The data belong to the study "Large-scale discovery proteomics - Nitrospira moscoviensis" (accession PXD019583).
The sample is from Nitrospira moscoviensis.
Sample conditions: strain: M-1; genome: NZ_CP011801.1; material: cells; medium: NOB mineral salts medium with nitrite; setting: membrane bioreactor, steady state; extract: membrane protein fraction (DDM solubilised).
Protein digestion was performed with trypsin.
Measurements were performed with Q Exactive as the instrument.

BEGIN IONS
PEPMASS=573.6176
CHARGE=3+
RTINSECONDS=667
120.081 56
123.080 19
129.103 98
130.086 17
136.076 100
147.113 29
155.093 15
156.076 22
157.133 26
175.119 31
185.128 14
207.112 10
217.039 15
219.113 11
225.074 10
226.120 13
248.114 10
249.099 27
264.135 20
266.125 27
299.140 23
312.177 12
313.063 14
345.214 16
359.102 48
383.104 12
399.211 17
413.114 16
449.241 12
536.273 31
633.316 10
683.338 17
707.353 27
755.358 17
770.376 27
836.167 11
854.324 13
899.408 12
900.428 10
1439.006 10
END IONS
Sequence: LAQHQELESFSHRH
How sure: confident
Formula: C74H111N25O23
Mass error: +1.5 ppm
Explained intensity: 28%
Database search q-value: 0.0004
From protein: Zinc transporter ZitB (zitB, A0A0K2GFU5)
Location: 300-313
Species: Nitrospira moscoviensis
Measured neutral mass: 1717.831 Da
Annotation:
immonium F: 120.08
y1+: 156.08
a2+: 157.13
b2+: 185.13
y2+: 312.18
y3+: 449.24
y4+: 536.27
y5+: 683.34
b6+: 707.35
y6+: 770.38
y7+: 899.41